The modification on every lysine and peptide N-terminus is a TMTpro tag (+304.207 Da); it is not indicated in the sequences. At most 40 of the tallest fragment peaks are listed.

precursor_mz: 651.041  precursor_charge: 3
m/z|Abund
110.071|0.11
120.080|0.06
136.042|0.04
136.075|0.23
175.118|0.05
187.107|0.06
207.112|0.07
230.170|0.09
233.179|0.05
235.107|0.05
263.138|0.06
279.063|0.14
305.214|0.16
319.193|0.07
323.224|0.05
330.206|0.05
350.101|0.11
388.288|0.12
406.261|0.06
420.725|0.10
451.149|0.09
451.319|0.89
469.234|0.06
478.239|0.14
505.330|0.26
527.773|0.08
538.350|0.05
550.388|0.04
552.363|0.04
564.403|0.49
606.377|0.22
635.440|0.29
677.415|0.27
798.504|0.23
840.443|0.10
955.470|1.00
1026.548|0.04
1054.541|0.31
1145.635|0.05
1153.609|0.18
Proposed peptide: TVTAM[Dioxidation]DVVYALK
Confidence in the match: 0.90
Not ruled out: none found
Modified residues: dioxidation on M5; Share of listed intensity explained: 80%; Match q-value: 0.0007; Neutral mass: 1950.101 Da
Matched peaks:
136.075,Y immonium
207.112,int. YA-CO
235.107,int. YA
263.138,int. VY
279.063,int. M[Dioxidation]D
305.214,intact tag
350.101,int. AM[Dioxidation]D
406.261,b1
451.149,int. TAM[Dioxidation]D
451.319,y1
505.330,b2
564.403,y2
606.377,b3
635.440,y3
677.415,b4
798.504,y4
840.443,b5
955.470,b6
1026.548,a7
1054.541,b7
1153.609,b8

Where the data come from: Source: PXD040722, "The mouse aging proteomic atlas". Species sampled: Mus musculus. Sample details: strain: C57BL/6J; genotype: wild type; mixed in run: ages 6, 15, 24 and 30 months. Proteins were digested with trypsin. Spectra were acquired on Orbitrap Fusion Lumos.